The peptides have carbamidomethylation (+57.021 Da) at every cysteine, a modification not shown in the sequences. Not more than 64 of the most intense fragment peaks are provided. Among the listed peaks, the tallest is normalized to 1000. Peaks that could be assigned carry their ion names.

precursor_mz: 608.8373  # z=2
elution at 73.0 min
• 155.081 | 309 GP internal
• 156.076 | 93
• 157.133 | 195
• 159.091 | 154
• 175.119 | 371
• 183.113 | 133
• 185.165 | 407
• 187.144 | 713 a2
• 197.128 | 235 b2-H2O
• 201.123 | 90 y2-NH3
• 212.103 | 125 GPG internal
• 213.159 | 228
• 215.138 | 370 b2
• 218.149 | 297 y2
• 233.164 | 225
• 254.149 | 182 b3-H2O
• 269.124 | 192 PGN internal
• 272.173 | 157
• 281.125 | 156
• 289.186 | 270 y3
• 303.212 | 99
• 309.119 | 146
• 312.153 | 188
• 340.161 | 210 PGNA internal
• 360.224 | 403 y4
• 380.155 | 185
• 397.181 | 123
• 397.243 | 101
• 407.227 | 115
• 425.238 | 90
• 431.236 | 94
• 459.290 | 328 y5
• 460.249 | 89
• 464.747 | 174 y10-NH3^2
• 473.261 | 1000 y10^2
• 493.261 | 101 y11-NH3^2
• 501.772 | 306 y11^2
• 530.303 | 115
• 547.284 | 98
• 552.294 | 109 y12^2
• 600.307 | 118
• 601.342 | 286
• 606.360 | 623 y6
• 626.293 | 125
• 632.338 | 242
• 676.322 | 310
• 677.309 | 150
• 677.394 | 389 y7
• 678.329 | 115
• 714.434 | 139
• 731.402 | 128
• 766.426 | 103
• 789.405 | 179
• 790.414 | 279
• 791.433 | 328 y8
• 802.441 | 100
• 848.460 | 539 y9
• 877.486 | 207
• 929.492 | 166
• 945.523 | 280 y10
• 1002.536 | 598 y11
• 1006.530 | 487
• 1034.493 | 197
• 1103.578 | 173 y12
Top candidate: ITGPGNAFVAAAK
Confidence in the match: 99%
Calculated monoisotopic mass: 1215.6612 Da
Precursor error: -0.9 ppm
From protein: Histidinol dehydrogenase (hisD, Q5LL27)
Protein positions: 209-221
Organism: Ruegeria pomeroyi

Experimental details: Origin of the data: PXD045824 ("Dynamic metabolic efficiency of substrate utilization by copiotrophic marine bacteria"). Organisms in this study: Alteromonas macleodii and Ruegeria pomeroyi DSS-3. Experimental condition: strain: DSS-3; material: cells; medium: acetate. Enzyme: trypsin. Run on Orbitrap Fusion.